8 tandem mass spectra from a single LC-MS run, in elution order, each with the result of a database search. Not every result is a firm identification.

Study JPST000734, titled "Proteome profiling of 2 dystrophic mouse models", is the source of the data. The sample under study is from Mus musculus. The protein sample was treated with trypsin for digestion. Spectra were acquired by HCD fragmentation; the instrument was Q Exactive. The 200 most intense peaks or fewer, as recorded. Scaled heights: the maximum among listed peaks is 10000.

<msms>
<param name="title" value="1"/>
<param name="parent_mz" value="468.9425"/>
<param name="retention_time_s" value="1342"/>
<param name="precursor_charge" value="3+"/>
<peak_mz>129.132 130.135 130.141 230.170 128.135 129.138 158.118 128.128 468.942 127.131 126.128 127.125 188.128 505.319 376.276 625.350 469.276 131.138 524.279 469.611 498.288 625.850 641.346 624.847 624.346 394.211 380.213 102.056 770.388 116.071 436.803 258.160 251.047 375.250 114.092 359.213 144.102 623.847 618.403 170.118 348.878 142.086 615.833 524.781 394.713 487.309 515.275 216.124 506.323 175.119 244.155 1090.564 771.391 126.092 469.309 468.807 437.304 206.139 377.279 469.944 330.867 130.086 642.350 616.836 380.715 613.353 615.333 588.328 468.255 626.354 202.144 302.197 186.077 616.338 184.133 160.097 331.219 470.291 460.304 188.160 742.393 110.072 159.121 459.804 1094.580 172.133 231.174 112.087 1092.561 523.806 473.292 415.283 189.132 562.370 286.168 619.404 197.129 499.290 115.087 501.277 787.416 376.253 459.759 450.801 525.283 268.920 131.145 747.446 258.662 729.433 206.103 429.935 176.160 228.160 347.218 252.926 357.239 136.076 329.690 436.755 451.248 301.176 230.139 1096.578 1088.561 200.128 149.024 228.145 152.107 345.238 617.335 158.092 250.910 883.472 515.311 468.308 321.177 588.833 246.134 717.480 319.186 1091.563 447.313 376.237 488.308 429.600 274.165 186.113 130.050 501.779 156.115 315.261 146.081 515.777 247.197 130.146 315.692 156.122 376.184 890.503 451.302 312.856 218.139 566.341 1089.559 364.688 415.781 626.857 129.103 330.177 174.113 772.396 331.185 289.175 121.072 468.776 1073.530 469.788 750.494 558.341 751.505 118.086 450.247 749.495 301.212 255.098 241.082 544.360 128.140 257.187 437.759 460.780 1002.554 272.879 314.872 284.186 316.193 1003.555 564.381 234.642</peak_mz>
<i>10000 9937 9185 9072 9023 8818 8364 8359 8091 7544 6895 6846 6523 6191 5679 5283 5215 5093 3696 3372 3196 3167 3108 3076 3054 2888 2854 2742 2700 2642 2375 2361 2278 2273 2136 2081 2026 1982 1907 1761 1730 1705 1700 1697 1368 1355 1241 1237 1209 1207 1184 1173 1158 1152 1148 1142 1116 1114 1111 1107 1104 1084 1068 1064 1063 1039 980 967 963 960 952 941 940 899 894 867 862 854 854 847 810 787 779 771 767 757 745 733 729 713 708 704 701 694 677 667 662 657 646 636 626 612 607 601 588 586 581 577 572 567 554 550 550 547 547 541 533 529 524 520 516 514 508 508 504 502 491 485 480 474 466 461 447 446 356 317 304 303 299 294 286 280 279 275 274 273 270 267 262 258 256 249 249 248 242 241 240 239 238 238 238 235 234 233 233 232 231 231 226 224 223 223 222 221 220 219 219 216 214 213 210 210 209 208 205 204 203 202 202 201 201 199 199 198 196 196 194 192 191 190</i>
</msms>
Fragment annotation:
ion	m/z
y1	376.28
y2	505.32
y3	618.40
y4	747.45
y5	890.50
y6++	523.81
b1	359.21
b2	515.31
b2++	258.16
b3++	329.69
b4	787.42
b4++	394.21
b6++	515.28
y2-H2O	487.31
y2-H2O++	244.16
y4-H2O	729.43
b2-NH3	498.29
b3-NH3	641.35
b3-NH3++	321.18
b4-NH3	770.39
b5-NH3	883.47
a1	331.22
parent+++	468.94
immonium E	102.06
immonium R-NH3	112.09
intact tag	230.17
reporter	126.13
reporter	127.13
reporter	127.13
reporter	128.13
reporter	128.14
reporter	128.14
reporter	129.13
reporter	129.14
reporter	130.14
reporter	130.14
reporter	130.15
reporter	131.14
reporter	131.15
intact tag 13C	231.17
b2++ 13C	258.66
y1 13C	377.28
b4++ 13C	394.71
parent+++ 13C	469.28
parent+++ 13C2	469.61
parent+++ 13C3	469.94
y2-H2O 13C	488.31
b2-NH3 13C	499.29
y2 13C	506.32
b6++ 13C	515.78
y3 13C	619.40
b3-NH3 13C	642.35
b4-NH3 13C	771.39
b4-NH3 13C2	772.40
Match: [+229.1629]-ERE[+14.0157]EIEK[+229.1629]
ID confidence: highly likely, 90%
Calculated monoisotopic mass: 1403.8026 Da
Precursor error: +2.2 ppm
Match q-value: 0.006
Precursor neutral mass: 1403.806 Da

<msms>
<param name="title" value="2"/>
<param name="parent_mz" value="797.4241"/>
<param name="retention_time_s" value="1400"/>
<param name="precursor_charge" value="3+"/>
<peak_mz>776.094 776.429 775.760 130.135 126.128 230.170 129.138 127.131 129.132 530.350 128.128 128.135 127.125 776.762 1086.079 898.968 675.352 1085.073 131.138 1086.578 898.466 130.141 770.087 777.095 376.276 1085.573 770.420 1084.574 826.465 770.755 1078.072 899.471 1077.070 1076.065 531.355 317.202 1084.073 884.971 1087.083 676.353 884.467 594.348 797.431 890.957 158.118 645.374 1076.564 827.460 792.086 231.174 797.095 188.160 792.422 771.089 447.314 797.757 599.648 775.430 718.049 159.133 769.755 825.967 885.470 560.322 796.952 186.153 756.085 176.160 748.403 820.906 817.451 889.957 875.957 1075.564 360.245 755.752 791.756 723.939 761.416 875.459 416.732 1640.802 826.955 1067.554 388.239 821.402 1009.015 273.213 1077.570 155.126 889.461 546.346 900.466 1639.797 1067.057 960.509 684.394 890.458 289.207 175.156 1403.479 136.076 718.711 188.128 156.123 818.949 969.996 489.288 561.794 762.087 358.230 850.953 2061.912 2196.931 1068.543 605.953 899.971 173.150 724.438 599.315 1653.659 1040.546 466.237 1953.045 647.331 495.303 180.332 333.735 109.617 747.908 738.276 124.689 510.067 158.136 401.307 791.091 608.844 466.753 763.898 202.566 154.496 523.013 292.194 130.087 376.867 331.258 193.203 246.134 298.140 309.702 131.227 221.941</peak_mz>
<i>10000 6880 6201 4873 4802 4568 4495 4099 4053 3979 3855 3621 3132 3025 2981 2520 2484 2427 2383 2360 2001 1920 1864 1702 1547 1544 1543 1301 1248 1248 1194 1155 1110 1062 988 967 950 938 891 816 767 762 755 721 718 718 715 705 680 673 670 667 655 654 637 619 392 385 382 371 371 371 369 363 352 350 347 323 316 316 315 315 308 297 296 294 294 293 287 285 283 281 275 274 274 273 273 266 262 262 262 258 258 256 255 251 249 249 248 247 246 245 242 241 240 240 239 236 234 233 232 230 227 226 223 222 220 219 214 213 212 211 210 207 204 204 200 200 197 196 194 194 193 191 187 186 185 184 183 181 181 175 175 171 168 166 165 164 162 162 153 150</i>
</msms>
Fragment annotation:
ion	m/z
y1	376.28
y2	447.31
y3	594.35
b1	317.20
b2	388.24
b3	489.29
b4	560.32
b5	675.35
b12++	898.47
y3-CH4SO	530.35
y4-CH4SO	645.37
b12-H2O++	889.46
b12-NH3++	889.96
a1	289.21
a2	360.25
parent-CH4SO+++	775.76
parent-H2O+++	791.09
parent+++	797.10
intact tag	230.17
reporter	126.13
reporter	127.13
reporter	127.13
reporter	128.13
reporter	128.14
reporter	129.13
reporter	129.14
reporter	130.14
reporter	130.14
reporter	131.14
intact tag 13C	231.17
y3-CH4SO 13C	531.36
b5 13C	676.35
parent-CH4SO+++ 13C	776.09
parent-CH4SO+++ 13C2	776.43
parent-CH4SO+++ 13C3	776.76
parent+++ 13C	797.43
b12-NH3++ 13C	890.46
b12++ 13C	898.97
b12++ 13C2	899.47
b12++ 13C3	899.97
Match: [+229.1629]-SATADREFSK[+229.1629]EDM[+15.9949]AK[+229.1629] isolated at M+1
ID confidence: highly likely, 90%
Calculated monoisotopic mass: 2388.2564 Da
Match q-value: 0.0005
Precursor neutral mass: 2389.250 Da (M+1 peak)

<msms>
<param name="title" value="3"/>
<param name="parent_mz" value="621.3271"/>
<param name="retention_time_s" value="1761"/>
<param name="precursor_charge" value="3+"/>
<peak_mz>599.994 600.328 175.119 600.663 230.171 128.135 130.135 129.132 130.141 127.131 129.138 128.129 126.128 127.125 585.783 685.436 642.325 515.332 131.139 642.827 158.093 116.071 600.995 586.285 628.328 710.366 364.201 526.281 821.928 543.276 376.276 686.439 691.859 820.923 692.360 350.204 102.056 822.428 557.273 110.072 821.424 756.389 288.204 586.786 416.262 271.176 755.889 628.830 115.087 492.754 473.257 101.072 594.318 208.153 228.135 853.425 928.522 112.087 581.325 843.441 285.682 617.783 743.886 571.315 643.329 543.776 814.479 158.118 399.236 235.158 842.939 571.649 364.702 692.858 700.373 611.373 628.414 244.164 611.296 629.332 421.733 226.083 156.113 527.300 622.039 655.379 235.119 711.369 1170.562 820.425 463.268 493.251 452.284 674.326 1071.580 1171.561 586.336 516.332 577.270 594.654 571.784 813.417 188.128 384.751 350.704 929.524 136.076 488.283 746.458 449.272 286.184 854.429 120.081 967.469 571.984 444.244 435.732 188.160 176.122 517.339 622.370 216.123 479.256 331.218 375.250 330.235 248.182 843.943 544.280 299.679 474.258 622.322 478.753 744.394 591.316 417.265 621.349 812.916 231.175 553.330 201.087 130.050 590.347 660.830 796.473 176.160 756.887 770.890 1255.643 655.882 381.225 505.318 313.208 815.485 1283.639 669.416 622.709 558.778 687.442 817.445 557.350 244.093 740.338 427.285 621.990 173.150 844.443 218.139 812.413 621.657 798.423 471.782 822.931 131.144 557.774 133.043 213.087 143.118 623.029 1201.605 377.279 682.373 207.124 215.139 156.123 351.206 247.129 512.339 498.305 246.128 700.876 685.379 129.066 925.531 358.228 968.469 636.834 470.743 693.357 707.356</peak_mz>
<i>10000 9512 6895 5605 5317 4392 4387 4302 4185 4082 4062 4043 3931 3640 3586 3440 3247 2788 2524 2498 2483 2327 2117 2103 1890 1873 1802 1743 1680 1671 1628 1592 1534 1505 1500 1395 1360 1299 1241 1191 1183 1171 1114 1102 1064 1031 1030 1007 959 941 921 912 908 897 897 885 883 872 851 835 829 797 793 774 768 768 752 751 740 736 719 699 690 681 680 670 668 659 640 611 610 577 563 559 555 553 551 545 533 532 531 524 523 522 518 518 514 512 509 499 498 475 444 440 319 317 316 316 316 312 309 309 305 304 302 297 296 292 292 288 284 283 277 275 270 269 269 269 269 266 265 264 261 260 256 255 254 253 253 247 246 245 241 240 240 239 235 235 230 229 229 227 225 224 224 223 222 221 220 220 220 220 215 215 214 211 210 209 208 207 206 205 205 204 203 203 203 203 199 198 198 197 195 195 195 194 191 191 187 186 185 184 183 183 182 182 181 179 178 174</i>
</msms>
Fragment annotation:
ion	m/z
y1	175.12
y2	288.20
y3	416.26
y4	515.33
y5	628.41
y6	685.44
y7	814.48
y8	928.52
y9	1071.58
b8++	617.78
b9++	674.33
y1-NH3	158.09
y2-NH3	271.18
y3-NH3	399.24
y4-NH3	498.31
y7-H2O	796.47
b8-CH4SO	1170.56
b9-CH4SO	1283.64
parent-CH4SO+++	599.99
immonium Q	101.07
immonium E	102.06
immonium R-NH3	112.09
intact tag	230.17
reporter	126.13
reporter	127.13
reporter	127.13
reporter	128.13
reporter	128.14
reporter	129.13
reporter	129.14
reporter	130.14
reporter	130.14
reporter	131.14
reporter	131.14
y1 13C	176.12
intact tag 13C	231.18
y3 13C	417.27
y4 13C	516.33
y4 13C2	517.34
parent-CH4SO+++ 13C	600.33
parent-CH4SO+++ 13C2	600.66
parent-CH4SO+++ 13C3	601.00
y6 13C	686.44
y6 13C2	687.44
y7 13C	815.49
y8 13C	929.52
b8-CH4SO 13C	1171.56
Match: [+229.1629]-M[+15.9949]REEE[+14.0157]NEGIVQLR
ID confidence: more likely than not, 80%
Precursor neutral mass: 1860.959 Da

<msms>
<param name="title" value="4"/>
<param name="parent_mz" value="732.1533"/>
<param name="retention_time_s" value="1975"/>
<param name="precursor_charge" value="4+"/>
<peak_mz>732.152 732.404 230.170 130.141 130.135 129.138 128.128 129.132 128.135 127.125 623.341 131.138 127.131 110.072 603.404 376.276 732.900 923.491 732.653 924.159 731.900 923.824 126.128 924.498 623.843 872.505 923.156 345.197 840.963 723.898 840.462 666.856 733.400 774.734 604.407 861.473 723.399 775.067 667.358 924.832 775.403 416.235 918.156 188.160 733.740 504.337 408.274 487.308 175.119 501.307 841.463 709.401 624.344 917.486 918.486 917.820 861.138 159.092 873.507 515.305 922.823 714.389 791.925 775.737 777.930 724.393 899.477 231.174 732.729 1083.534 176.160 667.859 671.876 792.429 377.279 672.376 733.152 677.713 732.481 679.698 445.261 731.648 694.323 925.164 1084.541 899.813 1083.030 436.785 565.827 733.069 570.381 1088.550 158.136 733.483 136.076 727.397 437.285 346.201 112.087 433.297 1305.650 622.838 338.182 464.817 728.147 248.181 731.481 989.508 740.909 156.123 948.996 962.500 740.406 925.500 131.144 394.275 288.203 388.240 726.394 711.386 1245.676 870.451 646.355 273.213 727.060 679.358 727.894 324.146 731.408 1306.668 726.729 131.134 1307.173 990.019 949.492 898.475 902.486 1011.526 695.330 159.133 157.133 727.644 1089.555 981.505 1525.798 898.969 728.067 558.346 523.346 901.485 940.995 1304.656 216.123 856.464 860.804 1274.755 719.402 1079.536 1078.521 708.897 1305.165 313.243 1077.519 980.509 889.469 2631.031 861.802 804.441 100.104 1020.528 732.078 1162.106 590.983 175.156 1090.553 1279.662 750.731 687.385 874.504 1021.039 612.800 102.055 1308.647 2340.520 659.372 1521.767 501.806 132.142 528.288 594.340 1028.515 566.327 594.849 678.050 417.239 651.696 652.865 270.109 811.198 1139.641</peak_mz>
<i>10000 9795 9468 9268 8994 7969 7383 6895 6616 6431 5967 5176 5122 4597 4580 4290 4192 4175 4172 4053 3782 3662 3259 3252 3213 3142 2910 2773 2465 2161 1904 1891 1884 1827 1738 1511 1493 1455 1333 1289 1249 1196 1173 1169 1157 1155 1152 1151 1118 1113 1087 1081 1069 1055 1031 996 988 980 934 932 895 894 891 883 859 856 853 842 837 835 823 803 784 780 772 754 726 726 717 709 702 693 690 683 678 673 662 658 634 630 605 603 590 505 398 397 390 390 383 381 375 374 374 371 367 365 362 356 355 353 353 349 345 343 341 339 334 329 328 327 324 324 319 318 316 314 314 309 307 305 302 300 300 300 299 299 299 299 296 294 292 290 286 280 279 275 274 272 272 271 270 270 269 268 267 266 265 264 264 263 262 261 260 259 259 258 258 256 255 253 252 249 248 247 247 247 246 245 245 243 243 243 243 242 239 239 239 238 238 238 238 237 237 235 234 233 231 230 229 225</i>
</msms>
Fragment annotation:
ion	m/z
y1	376.28
y2	504.34
y3	603.40
y6	872.51
y9++	671.88
y10++	740.41
y12++	840.46
y14++	962.50
y18+++	860.80
b1	345.20
b2	416.24
b3	515.31
b4++	436.79
b5++	501.31
b6++	565.83
b7	1245.68
b7++	623.34
b8++	666.86
b9++	723.40
b10++	791.93
b10+++	528.29
b12++	949.00
b16+++	774.73
y8-NH3	1139.64
y13-NH3++	889.47
b9-H2O++	714.39
a2	388.24
a3	487.31
parent-NH3++++	727.64
parent++++	731.90
internal PGD	270.11
internal HW	324.15
internal SLH	338.18
immonium E	102.06
immonium H	110.07
immonium R-NH3	112.09
immonium W	159.09
intact tag	230.17
reporter	126.13
reporter	127.13
reporter	127.13
reporter	128.13
reporter	128.14
reporter	129.13
reporter	129.14
reporter	130.14
reporter	130.14
reporter	131.13
reporter	131.14
reporter	131.14
reporter 13C	132.14
intact tag 13C	231.17
b1 13C	346.20
y1 13C	377.28
b2 13C	417.24
b4++ 13C	437.29
b5++ 13C	501.81
b6++ 13C	566.33
y3 13C	604.41
b7++ 13C	623.84
b7++ 13C2	624.34
b8++ 13C	667.36
b8++ 13C2	667.86
y9++ 13C	672.38
b9++ 13C	723.90
parent-NH3++++ 13C	727.89
parent-NH3++++ 13C2	728.15
parent++++ 13C	732.15
parent++++ 13C2	732.40
parent++++ 13C3	732.65
y10++ 13C	740.91
b16+++ 13C	775.07
b16+++ 13C2	775.40
b16+++ 13C3	775.74
b10++ 13C	792.43
y12++ 13C	840.96
y12++ 13C2	841.46
y18+++ 13C	861.14
y18+++ 13C2	861.47
y18+++ 13C3	861.80
y6 13C	873.51
y6 13C2	874.50
b12++ 13C	949.49
Match: [+229.1629]-DAVK[+229.1629]EEDSLHWQRPGDVQK[+229.1629] isolated at M+1
ID confidence: almost certain, 99%
Calculated monoisotopic mass: 2923.5761 Da
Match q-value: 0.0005
Precursor neutral mass: 2924.584 Da (M+1 peak)

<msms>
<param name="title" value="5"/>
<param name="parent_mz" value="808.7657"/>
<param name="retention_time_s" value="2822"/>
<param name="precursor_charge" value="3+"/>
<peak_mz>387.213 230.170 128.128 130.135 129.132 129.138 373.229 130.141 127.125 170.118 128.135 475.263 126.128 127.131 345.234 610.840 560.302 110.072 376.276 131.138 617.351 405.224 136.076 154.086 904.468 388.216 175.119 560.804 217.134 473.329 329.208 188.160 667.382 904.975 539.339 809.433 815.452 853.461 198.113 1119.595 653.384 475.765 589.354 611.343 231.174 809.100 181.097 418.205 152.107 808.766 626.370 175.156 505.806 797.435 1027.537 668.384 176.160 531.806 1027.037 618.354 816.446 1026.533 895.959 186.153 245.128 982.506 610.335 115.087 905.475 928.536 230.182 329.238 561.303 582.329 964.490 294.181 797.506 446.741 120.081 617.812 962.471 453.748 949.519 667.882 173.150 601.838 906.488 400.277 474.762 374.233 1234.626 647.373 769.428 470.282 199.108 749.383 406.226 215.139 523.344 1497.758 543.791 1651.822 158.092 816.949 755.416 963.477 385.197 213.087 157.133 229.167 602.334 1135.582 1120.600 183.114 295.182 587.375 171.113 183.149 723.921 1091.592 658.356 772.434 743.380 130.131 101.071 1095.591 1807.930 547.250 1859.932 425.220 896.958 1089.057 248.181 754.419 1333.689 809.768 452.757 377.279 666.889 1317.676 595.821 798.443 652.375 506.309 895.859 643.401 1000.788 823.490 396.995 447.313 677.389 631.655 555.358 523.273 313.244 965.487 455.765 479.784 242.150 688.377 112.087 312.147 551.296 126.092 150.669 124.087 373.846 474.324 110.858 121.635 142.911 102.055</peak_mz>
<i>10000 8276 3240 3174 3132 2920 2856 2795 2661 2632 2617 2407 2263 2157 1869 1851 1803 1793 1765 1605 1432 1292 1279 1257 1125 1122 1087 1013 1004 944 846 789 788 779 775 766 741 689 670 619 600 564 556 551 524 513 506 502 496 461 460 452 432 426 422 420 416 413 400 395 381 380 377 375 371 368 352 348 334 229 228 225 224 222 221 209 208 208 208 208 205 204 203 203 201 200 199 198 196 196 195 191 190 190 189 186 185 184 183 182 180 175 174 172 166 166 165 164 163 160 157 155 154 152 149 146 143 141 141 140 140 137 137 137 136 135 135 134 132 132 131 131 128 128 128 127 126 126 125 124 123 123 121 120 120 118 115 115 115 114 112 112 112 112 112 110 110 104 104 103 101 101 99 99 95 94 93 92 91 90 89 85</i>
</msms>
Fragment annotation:
ion	m/z
y1	175.12
y3	418.21
y4	547.25
y5++	452.76
y7	1119.60
y7++	560.30
y8	1234.63
y8++	617.81
y9	1333.69
y13	1807.93
y13++	904.47
y15++	1026.53
b1	373.23
b2	470.28
b3	617.35
b5	815.45
b6	928.54
b7	1091.59
y1-NH3	158.09
y7-H2O++	551.30
y13-NH3++	895.96
b5-H2O	797.44
a1	345.23
a3	589.35
parent+++	808.77
immonium Q	101.07
immonium E	102.06
immonium R-NH3	112.09
immonium F	120.08
immonium Y	136.08
intact tag	230.17
reporter	126.13
reporter	127.13
reporter	127.13
reporter	128.13
reporter	128.14
reporter	129.13
reporter	129.14
reporter	130.13
reporter	130.14
reporter	130.14
reporter	131.14
intact tag 13C	231.17
b1 13C	374.23
y7++ 13C	560.80
y7++ 13C2	561.30
b3 13C	618.35
b5-H2O 13C	798.44
parent+++ 13C	809.10
parent+++ 13C2	809.43
parent+++ 13C3	809.77
y13++ 13C	904.98
y13++ 13C2	905.48
y15++ 13C	1027.04
y15++ 13C2	1027.54
y7 13C	1120.60
Match: [+229.1629]-E[+14.0157]PFPTIYVDSQK[+229.1629]ENER
ID confidence: highly likely, 90%
Calculated monoisotopic mass: 2423.2738 Da
Precursor error: +0.6 ppm
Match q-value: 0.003
Precursor neutral mass: 2423.275 Da

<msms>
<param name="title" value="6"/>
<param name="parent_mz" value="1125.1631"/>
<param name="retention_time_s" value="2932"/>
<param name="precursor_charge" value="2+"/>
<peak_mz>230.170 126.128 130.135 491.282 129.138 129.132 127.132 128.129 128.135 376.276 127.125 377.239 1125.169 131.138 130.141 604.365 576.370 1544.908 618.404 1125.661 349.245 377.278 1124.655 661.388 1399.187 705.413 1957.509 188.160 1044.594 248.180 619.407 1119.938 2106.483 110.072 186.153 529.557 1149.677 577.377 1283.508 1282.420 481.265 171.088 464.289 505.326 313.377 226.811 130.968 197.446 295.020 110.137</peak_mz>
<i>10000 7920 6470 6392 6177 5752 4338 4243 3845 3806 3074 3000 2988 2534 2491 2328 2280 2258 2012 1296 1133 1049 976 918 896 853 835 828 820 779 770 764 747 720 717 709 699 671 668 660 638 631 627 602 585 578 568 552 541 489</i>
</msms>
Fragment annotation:
ion	m/z
y1	376.28
y3	618.40
b1	377.24
b2	491.28
b3	604.37
b4	705.41
b7	1044.59
a1	349.25
a3	576.37
parent++	1124.66
intact tag	230.17
reporter	126.13
reporter	127.13
reporter	127.13
reporter	128.13
reporter	128.14
reporter	129.13
reporter	129.14
reporter	130.14
reporter	130.14
reporter	131.14
y1 13C	377.28
a3 13C	577.38
y3 13C	619.41
Match: [+229.1629]-FNITPEIK[+229.1629]NDIEK[+229.1629] isolated at M+1
ID confidence: highly likely, 95%
Calculated monoisotopic mass: 2247.3083 Da
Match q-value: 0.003
Precursor neutral mass: 2248.312 Da (M+1 peak)

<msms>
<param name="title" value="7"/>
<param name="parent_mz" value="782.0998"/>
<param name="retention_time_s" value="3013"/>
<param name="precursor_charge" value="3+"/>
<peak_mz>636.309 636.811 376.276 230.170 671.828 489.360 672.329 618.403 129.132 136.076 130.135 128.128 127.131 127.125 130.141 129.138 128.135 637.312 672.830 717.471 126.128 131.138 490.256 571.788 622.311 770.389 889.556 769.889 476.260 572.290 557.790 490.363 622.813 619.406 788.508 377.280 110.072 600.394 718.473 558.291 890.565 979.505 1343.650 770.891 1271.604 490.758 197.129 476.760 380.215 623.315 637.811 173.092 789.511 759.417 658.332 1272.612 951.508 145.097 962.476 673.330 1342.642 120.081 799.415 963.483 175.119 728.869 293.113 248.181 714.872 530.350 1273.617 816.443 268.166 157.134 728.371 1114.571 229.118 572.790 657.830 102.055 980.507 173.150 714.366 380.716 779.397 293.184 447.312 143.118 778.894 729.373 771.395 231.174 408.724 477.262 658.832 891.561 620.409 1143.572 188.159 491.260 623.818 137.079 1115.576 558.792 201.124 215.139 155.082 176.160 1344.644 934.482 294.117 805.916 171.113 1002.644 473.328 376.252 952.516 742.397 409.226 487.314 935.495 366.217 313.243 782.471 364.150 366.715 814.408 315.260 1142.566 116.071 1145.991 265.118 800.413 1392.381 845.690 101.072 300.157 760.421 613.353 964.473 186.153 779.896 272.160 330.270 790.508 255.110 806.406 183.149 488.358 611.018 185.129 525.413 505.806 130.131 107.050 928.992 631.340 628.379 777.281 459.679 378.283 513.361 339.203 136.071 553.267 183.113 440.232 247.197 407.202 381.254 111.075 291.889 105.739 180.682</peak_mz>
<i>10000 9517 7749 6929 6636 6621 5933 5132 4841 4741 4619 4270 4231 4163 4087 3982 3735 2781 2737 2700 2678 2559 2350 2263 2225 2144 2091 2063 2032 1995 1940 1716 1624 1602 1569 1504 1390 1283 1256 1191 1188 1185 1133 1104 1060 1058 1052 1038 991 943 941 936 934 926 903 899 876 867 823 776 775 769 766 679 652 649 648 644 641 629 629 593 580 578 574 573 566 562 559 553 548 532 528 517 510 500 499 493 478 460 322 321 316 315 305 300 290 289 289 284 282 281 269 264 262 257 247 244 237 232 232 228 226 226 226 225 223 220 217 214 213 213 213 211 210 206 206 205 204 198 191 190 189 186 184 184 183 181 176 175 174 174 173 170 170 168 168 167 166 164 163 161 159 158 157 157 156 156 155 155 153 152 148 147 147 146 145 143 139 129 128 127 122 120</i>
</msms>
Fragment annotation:
ion	m/z
y1	376.28
y2	489.36
y3	618.40
y4	717.47
y5	788.51
y6	889.56
y7	1002.64
b2	487.31
b4	759.42
b4++	380.22
b5	816.44
b5++	408.72
b6	979.51
b6++	490.26
b7	1142.57
b7++	571.79
b8	1271.60
b8++	636.31
b9	1342.64
b9++	671.83
b10++	728.37
b11++	778.89
b12++	814.41
y3-H2O	600.39
b3-NH3	613.35
b4-NH3	742.40
b5-NH3	799.42
b6-NH3	962.48
b11-H2O++	769.89
a6	951.51
a7	1114.57
internal AV-CO	143.12
internal TA-CO	145.10
internal TA-H2O	155.08
internal AI-CO	157.13
internal AV	171.11
internal TA	173.09
internal AI	185.13
internal IT-H2O	197.13
internal VE-CO	201.12
internal IT	215.14
internal VE	229.12
internal YE-CO	265.12
internal TAV	272.16
internal YE	293.11
internal AVE	300.16
internal YEA	364.15
immonium E	102.06
immonium Y	136.08
intact tag	230.17
reporter	126.13
reporter	127.13
reporter	127.13
reporter	128.13
reporter	128.14
reporter	129.13
reporter	129.14
reporter	130.13
reporter	130.14
reporter	130.14
reporter	131.14
immonium Y 13C	137.08
intact tag 13C	231.17
internal YE 13C	294.12
y1 13C	377.28
y1 13C2	378.28
b4++ 13C	380.72
b5++ 13C	409.23
y2 13C	490.36
b6++ 13C	490.76
b6++ 13C2	491.26
b7++ 13C	572.29
b7++ 13C2	572.79
y3 13C	619.41
y3 13C2	620.41
b8++ 13C	636.81
b8++ 13C2	637.31
b8++ 13C3	637.81
b9++ 13C	672.33
b9++ 13C2	672.83
b9++ 13C3	673.33
y4 13C	718.47
b10++ 13C	728.87
b10++ 13C2	729.37
b4 13C	760.42
b11-H2O++ 13C	770.39
b11-H2O++ 13C2	770.89
b11-H2O++ 13C3	771.40
b11++ 13C	779.40
b11++ 13C2	779.90
y5 13C	789.51
y5 13C2	790.51
b5-NH3 13C	800.41
y6 13C	890.57
y6 13C2	891.56
a6 13C	952.52
b6-NH3 13C	963.48
b6 13C	980.51
a7 13C	1115.58
b7 13C	1143.57
b8 13C	1272.61
b8 13C2	1273.62
b9 13C	1343.65
b9 13C2	1344.64
Match: [+229.1629]-RTE[+14.0157]EGYYEAITAVELK[+229.1629]
ID confidence: more likely than not, 75%
Next best: [+229.1629]-RTEE[+14.0157]GYYEAITAVELK[+229.1629] - less likely, 10%
Precursor neutral mass: 2343.278 Da

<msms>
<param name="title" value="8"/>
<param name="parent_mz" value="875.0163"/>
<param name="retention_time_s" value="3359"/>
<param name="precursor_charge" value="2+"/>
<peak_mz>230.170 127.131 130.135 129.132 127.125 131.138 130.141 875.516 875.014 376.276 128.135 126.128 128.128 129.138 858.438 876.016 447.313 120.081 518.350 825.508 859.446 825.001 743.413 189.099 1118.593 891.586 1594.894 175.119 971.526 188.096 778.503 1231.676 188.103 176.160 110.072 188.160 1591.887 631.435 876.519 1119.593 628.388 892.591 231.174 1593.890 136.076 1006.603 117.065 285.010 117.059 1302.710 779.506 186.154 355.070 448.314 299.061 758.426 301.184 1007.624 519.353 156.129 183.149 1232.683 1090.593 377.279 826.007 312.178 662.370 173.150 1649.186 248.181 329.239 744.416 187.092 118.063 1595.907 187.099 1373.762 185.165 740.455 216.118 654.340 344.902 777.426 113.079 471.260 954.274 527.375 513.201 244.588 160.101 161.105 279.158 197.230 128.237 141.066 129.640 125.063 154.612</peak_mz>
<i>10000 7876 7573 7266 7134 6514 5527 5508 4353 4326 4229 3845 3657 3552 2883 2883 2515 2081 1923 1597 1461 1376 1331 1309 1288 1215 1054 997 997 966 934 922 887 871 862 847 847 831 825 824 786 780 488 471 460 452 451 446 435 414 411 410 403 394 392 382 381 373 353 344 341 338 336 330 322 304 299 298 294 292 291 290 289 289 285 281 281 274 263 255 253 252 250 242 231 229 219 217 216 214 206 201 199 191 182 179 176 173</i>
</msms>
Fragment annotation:
ion	m/z
y1	376.28
y2	447.31
y3	518.35
y4	631.44
y5	778.50
y6	891.59
b3	628.39
b4	743.41
b5	858.44
b6	971.53
b7	1118.59
b8	1231.68
b9	1302.71
b10	1373.76
a7	1090.59
parent++	875.01
immonium F	120.08
intact tag	230.17
reporter	126.13
reporter	127.13
reporter	127.13
reporter	128.13
reporter	128.14
reporter	129.13
reporter	129.14
reporter	130.14
reporter	130.14
reporter	131.14
intact tag 13C	231.17
y1 13C	377.28
y2 13C	448.31
y3 13C	519.35
b4 13C	744.42
y5 13C	779.51
b5 13C	859.45
parent++ 13C	875.52
parent++ 13C2	876.02
parent++ 13C3	876.52
y6 13C	892.59
b7 13C	1119.59
b8 13C	1232.68
Match: [+229.1629]-GLK[+100.0160]DDLFLAAK[+229.1629]
ID confidence: highly likely, 90%
Calculated monoisotopic mass: 1748.0126 Da
Precursor error: +3.1 ppm
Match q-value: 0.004
Precursor neutral mass: 1748.018 Da